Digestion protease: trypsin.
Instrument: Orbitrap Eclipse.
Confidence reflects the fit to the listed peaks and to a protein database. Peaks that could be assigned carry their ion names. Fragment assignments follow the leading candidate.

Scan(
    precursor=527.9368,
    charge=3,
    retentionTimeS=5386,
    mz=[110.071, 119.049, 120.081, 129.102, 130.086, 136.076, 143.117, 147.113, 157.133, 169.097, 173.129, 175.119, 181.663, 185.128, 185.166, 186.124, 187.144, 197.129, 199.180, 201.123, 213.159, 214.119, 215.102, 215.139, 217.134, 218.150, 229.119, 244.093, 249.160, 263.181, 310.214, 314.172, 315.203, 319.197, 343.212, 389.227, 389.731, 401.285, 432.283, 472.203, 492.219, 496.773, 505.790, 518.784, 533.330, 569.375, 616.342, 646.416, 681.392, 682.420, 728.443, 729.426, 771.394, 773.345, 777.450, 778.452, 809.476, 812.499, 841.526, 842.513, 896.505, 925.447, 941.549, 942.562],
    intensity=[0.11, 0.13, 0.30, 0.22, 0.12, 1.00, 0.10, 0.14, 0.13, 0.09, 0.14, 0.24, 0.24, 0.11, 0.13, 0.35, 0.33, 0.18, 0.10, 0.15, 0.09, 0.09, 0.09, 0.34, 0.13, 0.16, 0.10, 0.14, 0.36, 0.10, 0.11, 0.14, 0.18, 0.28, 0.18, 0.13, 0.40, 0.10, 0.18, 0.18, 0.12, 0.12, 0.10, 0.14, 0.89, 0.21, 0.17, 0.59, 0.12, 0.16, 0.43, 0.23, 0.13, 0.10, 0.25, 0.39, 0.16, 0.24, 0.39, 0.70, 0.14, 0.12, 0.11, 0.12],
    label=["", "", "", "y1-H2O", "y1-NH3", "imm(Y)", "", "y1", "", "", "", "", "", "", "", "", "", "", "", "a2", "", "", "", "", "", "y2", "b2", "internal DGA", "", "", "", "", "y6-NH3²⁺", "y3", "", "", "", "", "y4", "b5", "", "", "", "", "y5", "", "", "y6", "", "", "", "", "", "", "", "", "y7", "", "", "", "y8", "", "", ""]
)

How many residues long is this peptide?
Residue count: 15.

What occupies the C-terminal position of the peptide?
Lysine, i.e. K.

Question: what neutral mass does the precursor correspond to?
1580.789 Da = 3 × (m/z − 1.00728).

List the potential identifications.
LDGADVDSYLTITAK
Posterior probability: 0.99

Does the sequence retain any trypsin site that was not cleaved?
No missed sites.

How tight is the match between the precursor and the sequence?
A theoretical m/z of 527.9384 puts the error at -3.0 ppm.

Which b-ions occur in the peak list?
b2 and b5.

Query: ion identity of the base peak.
The peak at m/z 136.076 is assigned to imm(Y), which represents the immonium ion of tyrosine.